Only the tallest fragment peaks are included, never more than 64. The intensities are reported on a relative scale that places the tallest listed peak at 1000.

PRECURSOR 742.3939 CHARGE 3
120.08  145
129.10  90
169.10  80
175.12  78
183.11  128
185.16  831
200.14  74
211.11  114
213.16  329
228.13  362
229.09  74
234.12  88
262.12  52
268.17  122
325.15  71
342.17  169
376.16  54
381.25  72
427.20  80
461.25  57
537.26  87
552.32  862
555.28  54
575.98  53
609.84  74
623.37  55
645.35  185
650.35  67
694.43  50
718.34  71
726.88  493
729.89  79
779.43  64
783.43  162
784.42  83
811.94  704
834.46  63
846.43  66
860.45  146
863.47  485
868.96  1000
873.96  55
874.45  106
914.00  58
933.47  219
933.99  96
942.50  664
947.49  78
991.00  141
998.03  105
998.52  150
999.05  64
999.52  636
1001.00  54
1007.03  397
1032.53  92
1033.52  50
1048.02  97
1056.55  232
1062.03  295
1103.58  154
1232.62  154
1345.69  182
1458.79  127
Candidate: LNNFNGLYADLRGTTLC(pam)LR
Reliability: 70%
Other possibilities: none of these, 30%
Observed mass: 2224.160 Da
Peak assignments: 175.12 (y1) | 834.46 (y7) | 552.32 (y9(2+)) | 609.84 (y10(2+)) | 645.35 (y11(2+)) | 726.88 (y12(2+)) | 783.43 (y13(2+)) | 811.94 (y14(2+)) | 868.96 (y15(2+)) | 942.50 (y16(2+)) | 999.52 (y17(2+)) | 1056.55 (y18(2+)) | 228.13 (b2) | 342.17 (b3) | 860.45 (y15-NH3(2+)) | 933.99 (y16-NH3(2+)) | 991.00 (y17-NH3(2+)) | 1048.02 (y18-NH3(2+)) | 211.11 (b2-NH3) | 325.15 (b3-NH3) | 200.14 (a2) | 229.09 (internal-NN) | 234.12 (internal-NF-CO) | 262.12 (internal-NF) | 376.16 (internal-NNF) | 120.08 (F immonium)

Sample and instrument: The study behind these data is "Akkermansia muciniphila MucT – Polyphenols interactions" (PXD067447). Derived from Akkermansia muciniphila ATCC BAA-835. Cell pellets lysed by sonication in Tris buffer, proteins reduced, alkylated and trypsin digested; peptides analysed by nanoLC-MS/MS on an nLC1000 with an Orbitrap Exploris 480. Recorded for this sample: strain: MucT (ATCC BAA-835); material: cells; medium: basal medium; treatment: vehicle control; time: 12 h. Enzyme: trypsin. The measurements used Orbitrap Exploris 480 as the mass spectrometer and HCD for fragmentation.